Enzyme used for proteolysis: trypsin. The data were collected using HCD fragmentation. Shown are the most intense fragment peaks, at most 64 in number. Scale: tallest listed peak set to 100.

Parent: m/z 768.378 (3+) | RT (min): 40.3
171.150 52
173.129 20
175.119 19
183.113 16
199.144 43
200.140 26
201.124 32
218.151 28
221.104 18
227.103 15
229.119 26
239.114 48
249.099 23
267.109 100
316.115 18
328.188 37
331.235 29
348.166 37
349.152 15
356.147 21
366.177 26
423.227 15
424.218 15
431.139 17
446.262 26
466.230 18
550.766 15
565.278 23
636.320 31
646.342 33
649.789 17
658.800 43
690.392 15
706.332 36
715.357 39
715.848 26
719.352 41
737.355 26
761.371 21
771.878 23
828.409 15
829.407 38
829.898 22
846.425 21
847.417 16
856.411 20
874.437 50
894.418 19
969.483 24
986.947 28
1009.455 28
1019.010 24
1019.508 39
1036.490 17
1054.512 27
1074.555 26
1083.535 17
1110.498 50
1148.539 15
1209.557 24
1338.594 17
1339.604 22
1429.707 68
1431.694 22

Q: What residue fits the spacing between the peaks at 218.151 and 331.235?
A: That is a gap of 113.084, so it matches leucine or isoleucine (L/I) (residue mass 113.084).

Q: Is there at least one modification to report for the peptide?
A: No, none to report.

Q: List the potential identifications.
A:
#1 HEVAQATHPEESIIDAEDLAK, 0.99

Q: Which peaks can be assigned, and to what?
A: 200.140 is y2-H2O, 201.124 is y2-NH3, 218.151 is y2, 227.103 is internal PE, 229.119 is internal EV, 239.114 is a2, 249.099 is b2-H2O, 267.109 is b2, 316.115 is internal DAE, 331.235 is y3, 348.166 is b3-H2O, 356.147 is internal PEE, 366.177 is b3, 431.139 is internal DAED, 446.262 is y4, 550.766 is b10++, 565.278 is b5, 636.320 is b6, 646.342 is y6, 649.789 is b12-H2O++, 658.800 is b12++, 706.332 is b13-H2O++, 715.357 is y13++, 719.352 is b7-H2O, 737.355 is b7, 761.371 is y7, 771.878 is b14++, 829.407 is b15++, 856.411 is b8-H2O, 874.437 is y8, 969.483 is y18++, 986.947 is b18++, 1019.010 is y19++, 1019.508 is y19++ 13C, 1074.555 is y10, 1083.535 is y20++, 1429.707 is y13

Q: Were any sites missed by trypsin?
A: Count: 0.

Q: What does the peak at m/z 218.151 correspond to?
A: m/z 218.151 represents y2, namely the last 2 residues (AK), charge 1+.